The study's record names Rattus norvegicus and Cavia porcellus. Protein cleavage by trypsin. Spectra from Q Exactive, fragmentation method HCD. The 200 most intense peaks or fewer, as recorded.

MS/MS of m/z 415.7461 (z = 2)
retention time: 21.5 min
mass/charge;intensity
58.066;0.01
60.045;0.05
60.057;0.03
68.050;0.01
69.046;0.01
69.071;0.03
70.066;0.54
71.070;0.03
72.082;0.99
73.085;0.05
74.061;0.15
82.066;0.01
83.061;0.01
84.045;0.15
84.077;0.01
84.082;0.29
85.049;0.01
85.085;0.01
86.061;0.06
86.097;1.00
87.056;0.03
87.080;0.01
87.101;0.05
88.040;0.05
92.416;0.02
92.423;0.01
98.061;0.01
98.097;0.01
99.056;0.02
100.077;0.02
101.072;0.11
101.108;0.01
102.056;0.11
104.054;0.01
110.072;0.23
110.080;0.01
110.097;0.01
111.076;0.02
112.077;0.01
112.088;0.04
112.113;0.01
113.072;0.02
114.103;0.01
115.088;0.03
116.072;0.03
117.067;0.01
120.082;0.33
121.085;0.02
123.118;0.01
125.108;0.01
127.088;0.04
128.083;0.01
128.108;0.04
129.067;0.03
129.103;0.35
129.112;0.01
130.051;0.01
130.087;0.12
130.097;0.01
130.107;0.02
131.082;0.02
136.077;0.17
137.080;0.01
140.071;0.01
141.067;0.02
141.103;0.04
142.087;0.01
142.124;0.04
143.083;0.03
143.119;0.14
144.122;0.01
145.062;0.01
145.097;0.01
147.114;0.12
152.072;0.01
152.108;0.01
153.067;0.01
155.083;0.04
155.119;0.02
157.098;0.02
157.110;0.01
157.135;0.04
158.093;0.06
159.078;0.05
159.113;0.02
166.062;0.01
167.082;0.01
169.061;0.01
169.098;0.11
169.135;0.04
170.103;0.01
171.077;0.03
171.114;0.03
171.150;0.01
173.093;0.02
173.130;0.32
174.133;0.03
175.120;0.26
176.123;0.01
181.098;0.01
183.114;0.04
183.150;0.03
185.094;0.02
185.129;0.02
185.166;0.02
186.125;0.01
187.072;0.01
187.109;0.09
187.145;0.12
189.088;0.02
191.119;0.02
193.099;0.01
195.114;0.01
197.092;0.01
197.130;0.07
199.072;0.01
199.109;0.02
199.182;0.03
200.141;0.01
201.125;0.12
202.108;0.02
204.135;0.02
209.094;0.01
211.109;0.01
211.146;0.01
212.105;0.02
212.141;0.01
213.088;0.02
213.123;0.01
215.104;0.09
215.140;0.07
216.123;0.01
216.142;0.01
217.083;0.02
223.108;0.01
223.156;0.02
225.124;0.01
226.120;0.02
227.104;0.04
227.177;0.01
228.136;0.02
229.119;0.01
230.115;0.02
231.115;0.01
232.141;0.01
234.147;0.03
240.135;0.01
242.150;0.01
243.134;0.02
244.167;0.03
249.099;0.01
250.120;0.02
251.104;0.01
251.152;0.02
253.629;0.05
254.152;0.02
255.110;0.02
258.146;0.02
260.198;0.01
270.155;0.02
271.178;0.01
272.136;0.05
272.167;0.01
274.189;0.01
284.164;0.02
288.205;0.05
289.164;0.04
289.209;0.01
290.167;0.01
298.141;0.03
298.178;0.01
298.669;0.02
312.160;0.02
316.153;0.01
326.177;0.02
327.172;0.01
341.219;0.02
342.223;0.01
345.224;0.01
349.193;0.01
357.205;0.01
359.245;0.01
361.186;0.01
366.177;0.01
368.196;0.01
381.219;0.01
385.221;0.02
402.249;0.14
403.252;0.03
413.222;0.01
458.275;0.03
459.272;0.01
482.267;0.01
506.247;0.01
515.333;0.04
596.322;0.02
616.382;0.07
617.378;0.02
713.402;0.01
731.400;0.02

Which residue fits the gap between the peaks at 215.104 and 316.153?
Observed difference: 101.049. Matching residue: threonine (T). Residue mass: 101.048.

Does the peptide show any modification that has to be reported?
No.

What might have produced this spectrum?
1. VDTILNR | confident

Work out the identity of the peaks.
* 72.082 = imm(V)
* 73.085 = imm(V) 13C
* 74.061 = imm(T)
* 86.097 = imm(L/I)
* 87.056 = imm(N)
* 87.101 = imm(L/I) 13C
* 88.040 = imm(D)
* 112.088 = imm(R-NH3)
* 157.110 = y1-H2O
* 158.093 = y1-NH3
* 175.120 = y1
* 176.123 = y1 13C
* 187.109 = a2
* 197.092 = b2-H2O
* 215.104 = b2
* 272.136 = y2-NH3
* 289.164 = y2
* 290.167 = y2 13C
* 298.141 = b3-H2O
* 316.153 = b3
* 341.219 = int(ILN)
* 357.205 = y6-H2O++
* 385.221 = y3-NH3
* 402.249 = y3
* 403.252 = y3 13C
* 515.333 = y4
* 616.382 = y5
* 713.402 = y6-H2O

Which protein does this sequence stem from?
Collagen alpha-3(VI) chain (Col6a3, A0A8I6AHL9, Rattus norvegicus), residues 1859 to 1865; number of other genes with the same peptide: 1.

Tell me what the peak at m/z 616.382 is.
mz=616.382; ion=y5; description=the last 5 residues (TILNR), charge 1+